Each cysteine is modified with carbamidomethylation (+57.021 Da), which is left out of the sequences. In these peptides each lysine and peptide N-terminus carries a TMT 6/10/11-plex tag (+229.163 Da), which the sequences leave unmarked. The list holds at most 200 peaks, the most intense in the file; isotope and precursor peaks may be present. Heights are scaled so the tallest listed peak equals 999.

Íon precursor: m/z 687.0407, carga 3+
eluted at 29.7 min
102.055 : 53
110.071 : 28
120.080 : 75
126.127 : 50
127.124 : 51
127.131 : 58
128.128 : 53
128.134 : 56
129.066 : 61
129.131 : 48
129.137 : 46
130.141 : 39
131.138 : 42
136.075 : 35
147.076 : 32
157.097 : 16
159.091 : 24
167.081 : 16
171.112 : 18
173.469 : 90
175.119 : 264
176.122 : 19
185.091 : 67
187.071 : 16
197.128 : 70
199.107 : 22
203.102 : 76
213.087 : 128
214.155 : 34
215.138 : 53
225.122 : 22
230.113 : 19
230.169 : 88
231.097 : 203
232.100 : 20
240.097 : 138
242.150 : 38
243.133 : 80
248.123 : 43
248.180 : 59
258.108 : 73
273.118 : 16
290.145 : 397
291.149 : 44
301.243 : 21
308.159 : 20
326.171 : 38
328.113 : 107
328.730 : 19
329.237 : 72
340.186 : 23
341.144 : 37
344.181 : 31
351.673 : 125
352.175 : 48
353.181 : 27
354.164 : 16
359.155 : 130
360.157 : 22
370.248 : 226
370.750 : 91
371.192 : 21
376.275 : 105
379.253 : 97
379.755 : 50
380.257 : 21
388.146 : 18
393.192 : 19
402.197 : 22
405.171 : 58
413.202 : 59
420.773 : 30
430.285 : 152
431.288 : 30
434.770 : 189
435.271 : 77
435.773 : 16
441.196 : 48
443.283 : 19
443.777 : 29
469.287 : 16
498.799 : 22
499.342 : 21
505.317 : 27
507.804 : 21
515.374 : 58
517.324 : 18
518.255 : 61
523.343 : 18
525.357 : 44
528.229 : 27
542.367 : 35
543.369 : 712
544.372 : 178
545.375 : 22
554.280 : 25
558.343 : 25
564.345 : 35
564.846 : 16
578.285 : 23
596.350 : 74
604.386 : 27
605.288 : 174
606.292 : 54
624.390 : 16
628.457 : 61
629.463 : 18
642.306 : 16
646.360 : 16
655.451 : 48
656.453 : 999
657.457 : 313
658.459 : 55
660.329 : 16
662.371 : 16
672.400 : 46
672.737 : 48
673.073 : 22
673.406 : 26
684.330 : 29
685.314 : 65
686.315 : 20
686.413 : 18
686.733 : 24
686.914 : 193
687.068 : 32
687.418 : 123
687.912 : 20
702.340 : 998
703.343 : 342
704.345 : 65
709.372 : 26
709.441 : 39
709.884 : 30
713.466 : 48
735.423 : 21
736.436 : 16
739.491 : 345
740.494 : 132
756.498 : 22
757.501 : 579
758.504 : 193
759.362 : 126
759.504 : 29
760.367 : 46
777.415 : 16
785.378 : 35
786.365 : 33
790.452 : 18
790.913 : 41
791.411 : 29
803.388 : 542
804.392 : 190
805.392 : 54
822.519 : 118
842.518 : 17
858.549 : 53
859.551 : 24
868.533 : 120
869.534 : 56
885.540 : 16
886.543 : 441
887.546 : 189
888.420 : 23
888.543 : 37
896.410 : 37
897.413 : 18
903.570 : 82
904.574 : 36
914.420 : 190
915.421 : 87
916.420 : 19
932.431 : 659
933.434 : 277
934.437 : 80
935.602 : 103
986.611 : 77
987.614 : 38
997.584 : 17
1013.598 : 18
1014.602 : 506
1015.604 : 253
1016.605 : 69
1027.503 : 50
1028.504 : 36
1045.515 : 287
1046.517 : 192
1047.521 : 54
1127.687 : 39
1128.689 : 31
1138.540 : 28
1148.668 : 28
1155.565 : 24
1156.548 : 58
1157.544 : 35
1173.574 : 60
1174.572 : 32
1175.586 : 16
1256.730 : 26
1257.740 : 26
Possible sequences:
1) VTLITEQLETPSLDDR (prob. 0.99)
Formula: C86[13C]4H152N21[15N]O32
Bonds covered: 15 of 15
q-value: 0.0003
Source protein: Ubiquitin carboxyl-terminal hydrolase-like protein (CTHT_0026420, G0S6J3)
Residues: 26-41
Taxon: Chaetomium thermophilum
Neutral mass: 2058.100 Da
Stretches of unproven order: none
Interpreted peaks: 175.119 (y1); 290.145 (y2); 405.171 (y3); 518.255 (y4); 605.288 (y5); 702.340 (y6); 351.673 (y6++); 803.388 (y7); 402.197 (y7++); 932.431 (y8); 1045.515 (y9); 1173.574 (y10); 329.237 (b1); 430.285 (b2); 543.369 (b3); 656.453 (b4); 757.501 (b5); 886.543 (b6); 1014.602 (b7); 1127.687 (b8); 1256.730 (b9); 273.118 (y2-NH3); 388.146 (y3-NH3); 684.330 (y6-H2O); 685.314 (y6-NH3); 785.378 (y7-H2O); 786.365 (y7-NH3); 393.192 (y7-H2O++); 914.420 (y8-H2O); 1027.503 (y9-H2O); 1155.565 (y10-H2O); 1156.548 (y10-NH3); 578.285 (y10-H2O++); 525.357 (b3-H2O); 739.491 (b5-H2O); 868.533 (b6-H2O); 997.584 (b7-NH3); 301.243 (a1); 515.374 (a3); 628.457 (a4); 858.549 (a6); 986.611 (a7); 157.097 (internal-PS-CO); 167.081 (internal-PS-H2O); 171.112 (internal-TP-CO); 185.091 (internal-PS); 197.128 (internal-TL-H2O); 199.107 (internal-TP); 203.102 (internal-TE-CO); 213.087 (internal-TE-H2O); 214.155 (internal-QL-CO); 215.138 (internal-TL); 225.122 (internal-LE-H2O); 230.113 (internal-EQ-CO); 231.097 (internal-TE); 240.097 (internal-EQ-H2O); 242.150 (internal-QL); 243.133 (internal-LE); 258.108 (internal-EQ); 326.171 (internal-ITE-H2O); 341.144 (internal-TEQ-H2O); 344.181 (internal-ITE); 353.181 (internal-EQL-H2O); 359.155 (internal-TEQ); 371.192 (internal-EQL); 413.202 (internal-PSLD); 528.229 (internal-PSLDD); 102.055 (Imm-E); 230.169 (tag ion); 126.127 (tag reporter); 127.124 (tag reporter); 127.131 (tag reporter); 128.128 (tag reporter); 128.134 (tag reporter); 129.131 (tag reporter); 129.137 (tag reporter); 130.141 (tag reporter); 131.138 (tag reporter); 176.122 (y1 iso1); 232.100 (internal-TE iso1); 291.149 (y2 iso1); 352.175 (y6++ iso1); 360.157 (internal-TEQ iso1); 431.288 (b2 iso1); 544.372 (b3 iso1); 545.375 (b3 iso2); 606.292 (y5 iso1); 629.463 (a4 iso1); 657.457 (b4 iso1); 658.459 (b4 iso2); 686.315 (y6-NH3 iso1); 703.343 (y6 iso1); 704.345 (y6 iso2); 740.494 (b5-H2O iso1); 758.504 (b5 iso1); 759.504 (b5 iso2); 804.392 (y7 iso1); 805.392 (y7 iso2); 859.551 (a6 iso1); 869.534 (b6-H2O iso1); 887.546 (b6 iso1); 888.543 (b6 iso2); 915.421 (y8-H2O iso1); 916.420 (y8-H2O iso2); 933.434 (y8 iso1); 934.437 (y8 iso2); 987.614 (a7 iso1); 1015.604 (b7 iso1); 1016.605 (b7 iso2); 1028.504 (y9-H2O iso1); 1046.517 (y9 iso1); 1047.521 (y9 iso2); 1128.689 (b8 iso1); 1157.544 (y10-NH3 iso1); 1174.572 (y10 iso1); 1257.740 (b9 iso1)

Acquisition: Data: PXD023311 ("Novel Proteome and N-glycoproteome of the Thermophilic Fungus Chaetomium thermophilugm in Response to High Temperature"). The analysed material came from Thermochaetoides thermophila. Sample details: strain: CGMCC 3.17990; material: mycelium; medium: CCM medium; time: 3 days growth; temperature: 30, 50 and 55 °C mixed in one TMT set; fraction: 11. The protein sample was treated with trypsin for digestion. Setup: Q Exactive Plus, HCD.